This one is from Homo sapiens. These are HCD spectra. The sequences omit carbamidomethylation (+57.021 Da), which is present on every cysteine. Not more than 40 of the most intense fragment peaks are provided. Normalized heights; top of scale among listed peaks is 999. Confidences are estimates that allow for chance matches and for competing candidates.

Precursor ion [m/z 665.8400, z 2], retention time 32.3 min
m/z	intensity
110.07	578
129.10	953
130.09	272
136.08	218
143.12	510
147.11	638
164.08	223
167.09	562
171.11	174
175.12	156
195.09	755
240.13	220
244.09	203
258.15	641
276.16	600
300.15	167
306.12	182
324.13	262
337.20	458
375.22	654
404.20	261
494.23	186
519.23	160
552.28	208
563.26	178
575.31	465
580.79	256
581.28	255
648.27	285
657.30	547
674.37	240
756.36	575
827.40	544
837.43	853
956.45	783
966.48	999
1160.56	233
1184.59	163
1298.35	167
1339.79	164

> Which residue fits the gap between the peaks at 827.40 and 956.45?
A residue mass of 129.04, that of glutamate (E), matches the observed gap of 129.05.

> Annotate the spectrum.
147.11 [y1 +K] | 276.16 [y2 +E] | 375.22 [y3 +V] | 575.31 [y5 +AE] | 674.37 [y6 +V] | 837.43 [y7 +Y] | 966.48 [y8 +E] | 552.28 [y9 2+ +H] | 1160.56 [y10 +G] | 580.79 [y10 2+] | 171.11 [b2 +AV] | 494.23 [b5 +GHE] | 657.30 [b6 +Y] | 756.36 [b7 +V] | 827.40 [b8 +A] | 956.45 [b9 +E] | 129.10 [y1-H2O] | 130.09 [y1-NH3] | 258.15 [y2-H2O] | 143.12 [a2] | 167.09 [internal GH-CO] | 195.09 [internal GH] | 300.15 [internal VAE] | 306.12 [internal GHE-H2O] | 324.13 [internal GHE] | 110.07 [imm. H] | 136.08 [imm. Y]

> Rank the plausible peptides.
AVGHEYVAEVEK (confidence 0.90)

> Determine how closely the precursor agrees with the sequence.
Calculation gives m/z 665.8355, hence an error of +6.7 ppm.

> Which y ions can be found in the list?
y1, y2, y3, y5, y6, y7, y8, y9 and y10.

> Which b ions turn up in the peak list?
b2, b5, b6, b7, b8 and b9.

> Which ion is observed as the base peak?
You are looking at y8 at m/z 966.48, which corresponds to the last 8 residues (EYVAEVEK), charge 1+.